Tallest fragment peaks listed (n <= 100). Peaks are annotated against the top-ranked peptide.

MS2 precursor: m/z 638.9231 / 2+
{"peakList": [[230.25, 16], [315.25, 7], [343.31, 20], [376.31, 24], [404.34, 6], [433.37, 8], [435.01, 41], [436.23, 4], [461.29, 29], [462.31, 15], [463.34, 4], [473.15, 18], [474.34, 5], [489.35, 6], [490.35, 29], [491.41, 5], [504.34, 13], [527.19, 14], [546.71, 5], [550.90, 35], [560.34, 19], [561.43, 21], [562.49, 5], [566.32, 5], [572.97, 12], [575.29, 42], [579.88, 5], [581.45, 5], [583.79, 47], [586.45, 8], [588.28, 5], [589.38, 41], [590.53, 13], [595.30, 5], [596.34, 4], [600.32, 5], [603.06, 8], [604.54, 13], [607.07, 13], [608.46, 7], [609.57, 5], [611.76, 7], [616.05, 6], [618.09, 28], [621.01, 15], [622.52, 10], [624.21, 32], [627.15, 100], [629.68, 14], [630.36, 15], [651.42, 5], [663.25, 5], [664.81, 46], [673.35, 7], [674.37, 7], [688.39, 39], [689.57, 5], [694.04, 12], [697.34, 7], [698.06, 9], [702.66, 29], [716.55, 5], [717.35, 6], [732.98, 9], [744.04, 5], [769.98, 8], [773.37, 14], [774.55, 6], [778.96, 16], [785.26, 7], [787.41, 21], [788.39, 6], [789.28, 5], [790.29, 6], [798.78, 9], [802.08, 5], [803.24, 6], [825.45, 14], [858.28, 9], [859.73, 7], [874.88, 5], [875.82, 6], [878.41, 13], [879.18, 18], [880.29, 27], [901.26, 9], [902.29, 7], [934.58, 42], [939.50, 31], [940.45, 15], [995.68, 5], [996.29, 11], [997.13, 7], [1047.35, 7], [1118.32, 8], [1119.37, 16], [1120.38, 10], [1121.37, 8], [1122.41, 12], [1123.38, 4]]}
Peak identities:
- 376.31: y(1) +K[TMT6plex]
- 504.34: y(2) +Q
- 575.29: y(3) +A
- 688.39: y(4) +I
- 787.41: y(5) +V
- 934.58: y(6) +F
- 343.31: b(1) +[TMT6plex]-L
- 490.35: b(2) +F
- 589.38: b(3) +V
- 702.66: b(4) +I
- 773.37: b(5) +A
- 315.25: a(1)
- 561.43: a(3)
- 491.41: b(2) iso1
- 590.53: b(3) iso1
- 689.57: y(4) iso1
- 774.55: b(5) iso1
- 788.39: y(5) iso1
Candidates, best first:
1. [TMT6plex]-LFVIAQK[TMT6plex], 99%
Calculated mass: 1275.8320 Da
Mass error: -0.3 ppm
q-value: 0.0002
Taxon: Homo sapiens
Neutral mass: 1275.832 Da
Residues the ladder does not order: none

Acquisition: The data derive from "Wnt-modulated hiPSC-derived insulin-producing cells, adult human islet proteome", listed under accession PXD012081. Species: Homo sapiens. Recorded for this sample: run type: fraction series; material: hiPSC-derived pancreatic endocrine cells and adult pancreatic islets (mixed in TMT pool); extract: basic pH reversed-phase peptide fraction. Cleaved with trypsin. Instrument: Orbitrap Fusion; fragmentation: CID. Low-resolution MS/MS; allow 0.5 m/z on fragment masses.